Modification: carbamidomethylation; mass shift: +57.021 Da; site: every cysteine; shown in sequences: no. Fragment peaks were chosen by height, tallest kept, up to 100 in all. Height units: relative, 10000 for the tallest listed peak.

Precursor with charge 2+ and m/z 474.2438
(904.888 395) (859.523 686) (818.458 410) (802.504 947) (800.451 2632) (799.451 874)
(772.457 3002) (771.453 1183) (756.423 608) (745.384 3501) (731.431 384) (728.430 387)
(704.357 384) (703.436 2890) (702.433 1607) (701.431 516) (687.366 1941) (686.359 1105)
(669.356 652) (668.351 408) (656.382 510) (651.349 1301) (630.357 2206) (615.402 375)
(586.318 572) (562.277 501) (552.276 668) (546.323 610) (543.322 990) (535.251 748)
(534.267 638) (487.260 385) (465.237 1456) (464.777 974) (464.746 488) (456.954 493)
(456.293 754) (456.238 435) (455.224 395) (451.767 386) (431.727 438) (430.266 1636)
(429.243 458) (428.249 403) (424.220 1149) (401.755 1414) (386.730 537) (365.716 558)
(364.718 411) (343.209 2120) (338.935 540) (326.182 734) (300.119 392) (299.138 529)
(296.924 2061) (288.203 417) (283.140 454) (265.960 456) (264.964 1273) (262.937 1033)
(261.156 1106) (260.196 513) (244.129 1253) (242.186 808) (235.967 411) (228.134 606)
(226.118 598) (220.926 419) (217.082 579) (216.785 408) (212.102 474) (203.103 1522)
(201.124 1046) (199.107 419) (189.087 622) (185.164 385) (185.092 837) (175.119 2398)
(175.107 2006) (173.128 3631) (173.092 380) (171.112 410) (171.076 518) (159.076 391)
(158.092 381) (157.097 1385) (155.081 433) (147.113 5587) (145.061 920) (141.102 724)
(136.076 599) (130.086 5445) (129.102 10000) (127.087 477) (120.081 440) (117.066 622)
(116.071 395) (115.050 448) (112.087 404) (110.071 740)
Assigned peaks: 745.384 (y(7)); 175.119 (y(1)); 630.357 (y(6)); 343.209 (y(3)); 175.107 (a(2)); 203.103 (b(2)); 465.237 (prec-H2O++); 543.322 (y(5)); 185.092 (b(2)-H2O); 456.293 (y(4)); 326.182 (y(3)-NH3); 112.087 (imm(R-NH3)); 300.119 (b(3)-H2O); 158.092 (y(1)-NH3)
Proposed peptide: TTDSSIPAR (confidence 99%)
Modifications: none; Elemental formula: C38H66N12O16; Calculated mass: 946.4720 Da; Error: +1.1 ppm; Explained intensity: 18%; Bonds covered: 6 of 8; Species: Phaffia rhodozyma

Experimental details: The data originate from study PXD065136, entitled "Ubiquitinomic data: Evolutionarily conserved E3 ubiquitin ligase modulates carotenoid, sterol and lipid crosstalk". The material is from Phaffia rhodozyma. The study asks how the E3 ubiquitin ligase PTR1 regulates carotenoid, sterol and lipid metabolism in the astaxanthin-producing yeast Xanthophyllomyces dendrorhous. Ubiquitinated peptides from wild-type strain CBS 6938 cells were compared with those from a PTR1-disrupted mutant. Sample conditions: strain: CBS 6938; genotype: wild type; material: cells; time: 12 h culture; extract: K-ε-GG ubiquitin remnant peptide enrichment. Protease used: trypsin. The fragmentation method was HCD, and the measurements were made on Q Exactive HF-X.